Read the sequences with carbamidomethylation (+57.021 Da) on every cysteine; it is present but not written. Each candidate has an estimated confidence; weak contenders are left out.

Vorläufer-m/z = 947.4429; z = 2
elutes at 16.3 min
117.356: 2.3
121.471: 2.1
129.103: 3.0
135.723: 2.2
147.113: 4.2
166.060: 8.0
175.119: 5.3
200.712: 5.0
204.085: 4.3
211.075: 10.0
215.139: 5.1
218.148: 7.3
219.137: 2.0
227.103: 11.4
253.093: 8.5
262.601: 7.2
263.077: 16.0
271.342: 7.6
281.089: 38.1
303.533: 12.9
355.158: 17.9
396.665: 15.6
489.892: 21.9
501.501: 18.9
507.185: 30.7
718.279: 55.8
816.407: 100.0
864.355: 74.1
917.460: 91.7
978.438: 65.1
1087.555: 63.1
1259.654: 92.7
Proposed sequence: [Formyl]-HDPEQTAGITPETAEAAK, fairly confident
Mods: formylation on the N-terminus; Elemental formula: C79H124N22O32; Theoretical neutral mass: 1892.8752 Da; Matched intensity: 75%; Source protein: Uncharacterized protein (CHLRE_10g418450v5, A0A2K3D902); Position in protein: 35-52; Species: Chlamydomonas reinhardtii; Observed mass: 1892.871 Da; Order taken from the database: P3-E4, T6-A7, P11-A16
Peak assignments: 129.103 y1-H2O | 147.113 y1 | 166.060 b1 | 215.139 IT internal | 218.148 y2 | 227.103 PE internal | 253.093 a2 | 263.077 b2-H2O | 281.089 b2 | 507.185 b4 | 718.279 b6-H2O | 816.407 y8 | 864.355 b8 | 917.460 y9 | 1087.555 y11 | 1259.654 y13

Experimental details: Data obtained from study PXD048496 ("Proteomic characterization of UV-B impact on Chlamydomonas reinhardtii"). Sample source (organism): Chlamydomonas reinhardtii. Experimental condition: material: cells, membrane-enriched pellet; treatment: control (UV-B blocked); time: 16 h; medium: High Salt Medium. The peptides result from digestion with trypsin. Mass spectrometer used: Q Exactive HF.